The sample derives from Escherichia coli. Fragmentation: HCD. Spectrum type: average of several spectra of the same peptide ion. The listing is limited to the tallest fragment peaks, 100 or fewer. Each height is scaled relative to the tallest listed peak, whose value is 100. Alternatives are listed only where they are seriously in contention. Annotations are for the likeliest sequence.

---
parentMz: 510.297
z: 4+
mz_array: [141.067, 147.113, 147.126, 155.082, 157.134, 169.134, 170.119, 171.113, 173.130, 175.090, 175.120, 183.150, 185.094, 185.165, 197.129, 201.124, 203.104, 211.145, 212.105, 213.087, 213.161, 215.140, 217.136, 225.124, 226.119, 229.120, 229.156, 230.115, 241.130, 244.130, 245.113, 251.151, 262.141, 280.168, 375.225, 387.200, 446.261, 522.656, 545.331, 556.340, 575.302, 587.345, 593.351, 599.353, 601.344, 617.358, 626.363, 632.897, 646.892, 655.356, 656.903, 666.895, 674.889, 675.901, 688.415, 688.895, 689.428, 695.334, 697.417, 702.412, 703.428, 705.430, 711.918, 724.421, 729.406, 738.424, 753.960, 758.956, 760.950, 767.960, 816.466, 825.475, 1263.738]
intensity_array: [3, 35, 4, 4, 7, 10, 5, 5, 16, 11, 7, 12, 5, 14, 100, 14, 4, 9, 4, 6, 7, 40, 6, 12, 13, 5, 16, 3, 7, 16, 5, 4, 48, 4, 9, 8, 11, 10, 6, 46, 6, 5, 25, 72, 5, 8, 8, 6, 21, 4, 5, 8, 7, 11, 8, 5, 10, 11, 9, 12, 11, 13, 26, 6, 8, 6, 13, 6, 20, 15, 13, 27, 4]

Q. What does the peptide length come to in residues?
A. A total of 19 residues.

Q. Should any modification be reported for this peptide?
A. No, none.

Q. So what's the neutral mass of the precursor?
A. 2037.159 Da, from (m/z − 1.00728) × 4.

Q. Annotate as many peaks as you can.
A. 599.353 y17+++; 262.141 y2; 556.340 y16+++; 215.140 a2; 147.113 y1; 244.130 y2-H2O; 705.430 y14++; 225.124 b2-H2O; 446.261 y4; 522.656 y15+++; 375.225 y3; 387.200 int. ETR; 738.424 b14-H2O++; 545.331 y5; 688.895 b13-H2O++; 656.903 y13++; 245.113 y2-NH3

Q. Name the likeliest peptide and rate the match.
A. EIETRPGSIVRGVVVAIDK
How sure: 0.99

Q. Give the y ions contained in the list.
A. y1, y2, y3, y4, y5, y13, y14, y15, y16 and y17.

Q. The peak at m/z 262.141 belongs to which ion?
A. mz=262.141; ion=y2; description=the last 2 residues (DK), charge 1+

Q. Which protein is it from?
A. Small ribosomal subunit protein bS1 (rpsA, P0AG67), residues 15 to 33.